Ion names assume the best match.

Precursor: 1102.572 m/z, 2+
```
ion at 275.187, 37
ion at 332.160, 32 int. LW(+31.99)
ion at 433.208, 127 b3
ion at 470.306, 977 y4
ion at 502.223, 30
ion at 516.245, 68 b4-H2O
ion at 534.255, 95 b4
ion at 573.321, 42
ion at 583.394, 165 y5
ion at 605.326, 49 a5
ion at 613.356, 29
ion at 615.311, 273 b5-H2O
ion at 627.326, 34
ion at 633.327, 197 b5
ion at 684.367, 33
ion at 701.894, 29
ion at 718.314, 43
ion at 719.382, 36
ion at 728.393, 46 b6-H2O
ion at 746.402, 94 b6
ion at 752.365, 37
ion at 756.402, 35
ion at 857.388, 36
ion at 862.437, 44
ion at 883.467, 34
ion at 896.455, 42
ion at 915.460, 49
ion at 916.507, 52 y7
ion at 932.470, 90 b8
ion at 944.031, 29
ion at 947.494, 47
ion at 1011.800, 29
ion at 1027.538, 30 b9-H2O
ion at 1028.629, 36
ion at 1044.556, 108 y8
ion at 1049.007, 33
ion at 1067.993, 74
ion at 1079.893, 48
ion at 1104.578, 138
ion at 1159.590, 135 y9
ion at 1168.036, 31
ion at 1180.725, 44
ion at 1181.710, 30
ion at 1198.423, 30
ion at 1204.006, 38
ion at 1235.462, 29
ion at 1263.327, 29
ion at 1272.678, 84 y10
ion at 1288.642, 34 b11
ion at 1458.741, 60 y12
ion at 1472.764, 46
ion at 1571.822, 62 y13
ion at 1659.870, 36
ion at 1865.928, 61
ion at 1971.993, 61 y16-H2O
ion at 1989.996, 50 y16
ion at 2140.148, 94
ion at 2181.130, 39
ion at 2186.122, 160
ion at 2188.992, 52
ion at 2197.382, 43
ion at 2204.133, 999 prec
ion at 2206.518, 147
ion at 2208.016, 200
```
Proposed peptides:
* TLW(+31.99)TVLDAIDQM(+15.99)WLPVVR - fairly high, 85%
* anything else - very low, 15%
Modifications: dioxidation on W3 and oxidation on M12 | Chemical formula: C101H158N24O29S | Explained intensity: 65% | Bonds covered: 11 of 17 | Measured neutral mass: 2203.129 Da

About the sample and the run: The sample analysed here came from Mus musculus. The digestion used trypsin. For these measurements the instrument was timsTOF Pro. Processing: isotope clusters collapsed and converted to charge 1; other peaks left as measured.